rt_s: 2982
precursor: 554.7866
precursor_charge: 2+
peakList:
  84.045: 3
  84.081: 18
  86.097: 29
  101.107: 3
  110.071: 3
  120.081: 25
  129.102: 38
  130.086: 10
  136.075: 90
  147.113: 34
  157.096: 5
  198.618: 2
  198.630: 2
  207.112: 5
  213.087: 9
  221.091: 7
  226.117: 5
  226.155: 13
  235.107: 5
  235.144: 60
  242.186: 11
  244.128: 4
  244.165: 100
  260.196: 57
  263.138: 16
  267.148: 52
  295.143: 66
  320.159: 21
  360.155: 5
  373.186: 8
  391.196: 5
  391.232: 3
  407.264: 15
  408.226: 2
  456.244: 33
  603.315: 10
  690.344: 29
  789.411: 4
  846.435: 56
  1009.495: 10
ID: VYGVSFPDPK (prob. 0.99)
Modifications: none
Chemical formula: C53H77N11O15
Matched intensity: 71%
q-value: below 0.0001
Protein match: threonine--tRNA ligase (A0A5K4F761)
Location: 268-277
Species: Schistosoma mansoni
Fragment assignments:
84.081: imm K-17
101.107: imm K
120.081: imm F
129.102: y_1-18
130.086: y_1-17
136.075: imm Y
147.113: y_1
157.096: internal GV
207.112: internal SF-28
213.087: internal PD
221.091: internal YG
226.117: internal GVS-18
226.155: y_2-18
235.107: internal SF
235.144: a_2
244.128: internal GVS
244.165: y_2
263.138: b_2
320.159: b_3
360.155: internal FPD
391.196: internal GVSF
456.244: y_4
603.315: y_5
690.344: y_6
789.411: y_7
846.435: y_8
1009.495: y_9

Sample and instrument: Origin (species): Schistosoma mansoni. Recorded for this sample: material: esophageal fragment of adult worm; time: adult, 45 days after mouse infection. The digest was prepared with trypsin. Spectra from Q Exactive HF.